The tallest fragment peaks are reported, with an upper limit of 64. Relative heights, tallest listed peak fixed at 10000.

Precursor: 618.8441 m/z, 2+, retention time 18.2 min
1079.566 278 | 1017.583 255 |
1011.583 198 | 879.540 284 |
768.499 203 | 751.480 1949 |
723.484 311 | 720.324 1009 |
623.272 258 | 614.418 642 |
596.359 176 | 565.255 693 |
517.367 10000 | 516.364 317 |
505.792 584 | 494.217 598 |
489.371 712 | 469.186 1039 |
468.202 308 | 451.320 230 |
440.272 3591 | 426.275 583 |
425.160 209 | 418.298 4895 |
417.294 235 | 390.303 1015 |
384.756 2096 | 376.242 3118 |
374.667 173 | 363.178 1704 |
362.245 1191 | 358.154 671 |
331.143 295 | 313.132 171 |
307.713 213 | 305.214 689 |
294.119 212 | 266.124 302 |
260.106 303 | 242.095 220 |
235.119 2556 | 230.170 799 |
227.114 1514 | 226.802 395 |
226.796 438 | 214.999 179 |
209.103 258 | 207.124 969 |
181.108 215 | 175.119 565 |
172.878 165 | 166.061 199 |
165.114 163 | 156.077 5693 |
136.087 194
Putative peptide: (+304.21)-LVPHQMAH (confident)
Modifications: a TMTpro tag on the N-terminus; Elemental formula: C49[13C]7H90N14[15N]2O13S; Calculated monoisotopic mass: 1235.6770 Da; Precursor mass error: -2.7 ppm; Intensity explained: 82%; Cleavages seen: 7 of 7; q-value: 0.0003; Order not shown by the fragments: none
Ion assignments: 156.077 -> y(1) | 227.114 -> y(2) | 358.154 -> y(3) | 623.272 -> y(5) | 720.324 -> y(6) | 418.298 -> b(1) | 517.367 -> b(2) | 614.418 -> b(3) | 751.480 -> b(4) | 376.242 -> b(4) 2+ | 879.540 -> b(5) | 440.272 -> b(5) 2+ | 505.792 -> b(6) 2+ | 209.103 -> y(2)-H2O | 468.202 -> y(4)-H2O | 469.186 -> y(4)-NH3 | 390.303 -> a(1) | 489.371 -> a(2) | 723.484 -> a(4) | 207.124 -> int PH-CO | 235.119 -> int PH | 260.106 -> int QM | 266.124 -> int HQ | 331.143 -> int QMA | 363.178 -> int PHQ | 494.217 -> int PHQM | 565.255 -> int PHQMA | 305.214 -> whole tag

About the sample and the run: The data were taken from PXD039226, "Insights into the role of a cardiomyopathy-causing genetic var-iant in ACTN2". This one is from Mus musculus. Recorded for this sample: strain: C57BL/6J; material: embryonic heart ventricle; time: embryonic day 15.5; multiplexed genotypes: wild type and homozygous Actn2 p.Met228Thr (6 each). Protease: trypsin. Instrument | Q Exactive HF.